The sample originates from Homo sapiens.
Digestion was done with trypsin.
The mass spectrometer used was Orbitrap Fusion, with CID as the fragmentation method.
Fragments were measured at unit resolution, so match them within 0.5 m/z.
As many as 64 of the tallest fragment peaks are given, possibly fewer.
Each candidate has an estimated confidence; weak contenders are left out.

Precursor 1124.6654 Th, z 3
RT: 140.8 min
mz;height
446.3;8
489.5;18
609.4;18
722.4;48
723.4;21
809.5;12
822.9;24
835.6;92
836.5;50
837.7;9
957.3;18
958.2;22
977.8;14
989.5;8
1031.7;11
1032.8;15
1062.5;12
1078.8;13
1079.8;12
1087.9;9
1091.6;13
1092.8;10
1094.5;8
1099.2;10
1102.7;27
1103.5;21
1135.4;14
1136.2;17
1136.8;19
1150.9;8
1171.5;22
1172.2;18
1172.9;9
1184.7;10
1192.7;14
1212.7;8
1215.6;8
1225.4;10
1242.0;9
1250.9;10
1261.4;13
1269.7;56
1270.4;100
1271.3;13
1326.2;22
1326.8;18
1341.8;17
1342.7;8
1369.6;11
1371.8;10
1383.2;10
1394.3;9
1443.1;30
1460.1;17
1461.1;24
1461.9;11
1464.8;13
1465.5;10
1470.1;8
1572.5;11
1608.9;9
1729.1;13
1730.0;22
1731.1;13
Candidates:
1. [TMT6plex]-SEYLLPVAPSK[TMT6plex]PTAPIFLQGLSDLK[TMT6plex] (prob. 99%)
Elemental formula: C150[13C]12H262N31[15N]3O42
Monoisotopic mass: 3370.9725 Da
Error: +0.6 ppm
Bonds covered: 10 of 24
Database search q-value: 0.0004
Observed mass: 3370.974 Da
Stretches of unproven order: S1-E2, P6-V7, A8-K11, P12-A14, P15-I16, F17-L18, Q19-D23, L24-K25
Ions assigned: 446.3: b2 | 489.5: y2 | 609.4: b3 | 722.4: b4 | 723.4: b4 iso1 | 835.6: b5 | 836.5: b5 iso1 | 957.3: b14++ | 989.5: y7 | 1031.7: b7 | 1062.5: b16++ | 1102.7: b8 or y8 | 1171.5: y18++ | 1212.7: y19-NH3++ | 1269.7: y20++ | 1326.2: y21++ | 1460.1: y11 | 1729.1: y14